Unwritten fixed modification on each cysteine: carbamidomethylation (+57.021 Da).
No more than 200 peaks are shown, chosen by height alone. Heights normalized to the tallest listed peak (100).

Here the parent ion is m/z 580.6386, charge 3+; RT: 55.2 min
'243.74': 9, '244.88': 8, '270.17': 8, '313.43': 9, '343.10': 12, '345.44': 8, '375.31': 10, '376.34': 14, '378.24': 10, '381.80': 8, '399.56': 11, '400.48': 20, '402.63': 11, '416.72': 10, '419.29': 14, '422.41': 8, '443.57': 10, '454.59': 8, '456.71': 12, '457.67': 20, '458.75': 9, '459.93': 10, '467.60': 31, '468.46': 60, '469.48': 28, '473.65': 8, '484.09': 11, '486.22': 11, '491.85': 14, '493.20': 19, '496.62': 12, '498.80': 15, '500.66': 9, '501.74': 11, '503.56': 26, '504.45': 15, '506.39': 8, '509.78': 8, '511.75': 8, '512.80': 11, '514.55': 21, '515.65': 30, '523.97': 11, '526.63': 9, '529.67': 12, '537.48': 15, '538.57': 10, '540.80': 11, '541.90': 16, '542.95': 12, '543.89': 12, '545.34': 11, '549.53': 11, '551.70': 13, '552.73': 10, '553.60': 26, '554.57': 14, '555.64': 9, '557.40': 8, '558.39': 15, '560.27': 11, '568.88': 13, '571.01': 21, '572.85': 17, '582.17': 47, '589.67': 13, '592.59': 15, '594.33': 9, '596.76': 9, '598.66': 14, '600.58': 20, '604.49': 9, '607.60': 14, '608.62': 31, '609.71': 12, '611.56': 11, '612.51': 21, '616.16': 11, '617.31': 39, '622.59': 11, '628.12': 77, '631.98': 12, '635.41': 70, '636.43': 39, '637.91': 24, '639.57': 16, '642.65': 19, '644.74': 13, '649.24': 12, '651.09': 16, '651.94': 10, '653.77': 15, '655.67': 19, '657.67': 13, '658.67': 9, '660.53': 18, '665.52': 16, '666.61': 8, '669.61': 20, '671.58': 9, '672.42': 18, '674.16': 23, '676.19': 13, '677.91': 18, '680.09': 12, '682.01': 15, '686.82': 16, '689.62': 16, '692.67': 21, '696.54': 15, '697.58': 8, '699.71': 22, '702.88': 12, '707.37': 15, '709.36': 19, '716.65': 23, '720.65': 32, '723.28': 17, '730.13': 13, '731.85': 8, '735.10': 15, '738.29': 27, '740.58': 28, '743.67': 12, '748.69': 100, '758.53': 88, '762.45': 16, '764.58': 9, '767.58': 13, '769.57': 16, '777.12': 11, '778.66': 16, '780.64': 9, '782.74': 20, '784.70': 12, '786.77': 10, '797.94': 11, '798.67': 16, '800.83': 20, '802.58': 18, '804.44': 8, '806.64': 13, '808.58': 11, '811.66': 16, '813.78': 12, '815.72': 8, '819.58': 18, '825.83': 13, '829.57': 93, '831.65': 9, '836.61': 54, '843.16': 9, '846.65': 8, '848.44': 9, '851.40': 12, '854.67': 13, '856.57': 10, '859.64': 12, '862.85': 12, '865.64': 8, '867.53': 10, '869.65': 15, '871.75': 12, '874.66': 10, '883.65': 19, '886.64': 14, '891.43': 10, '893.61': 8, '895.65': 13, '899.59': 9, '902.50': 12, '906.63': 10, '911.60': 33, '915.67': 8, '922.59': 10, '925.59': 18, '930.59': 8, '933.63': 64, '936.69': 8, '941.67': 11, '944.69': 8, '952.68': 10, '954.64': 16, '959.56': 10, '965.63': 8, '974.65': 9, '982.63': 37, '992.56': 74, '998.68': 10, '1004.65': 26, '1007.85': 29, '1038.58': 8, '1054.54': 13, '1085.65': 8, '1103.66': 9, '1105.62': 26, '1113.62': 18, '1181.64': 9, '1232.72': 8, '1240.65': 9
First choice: GRQPPVLYAMLDHSR (confidence 95%)
Molecular formula: C76H122N24O21S
Calculated monoisotopic mass: 1738.8937 Da
Mass error: +0.2 ppm
Cleavages seen: 6 of 14
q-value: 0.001
Protein match: Myelin protein P0 (MPZ, A0A6J0U461)
Measured neutral mass: 1738.894 Da
Marked peaks:
758.53	y6
829.57	y7
992.56	y8
1105.62	y9
553.60	y9(2+)
635.41	b6
911.60	b8
982.63	b9
491.85	b9(2+)
1113.62	b10
557.40	b10(2+)
671.58	b12(2+)
965.63	b9-NH3

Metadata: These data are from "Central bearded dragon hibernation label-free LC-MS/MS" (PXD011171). The sample material stems from Pogona vitticeps. The peptides come from proteins digested with trypsin. Acquisition was done on Orbitrap Fusion Lumos. The fragment scans are low resolution (about ±0.5 m/z).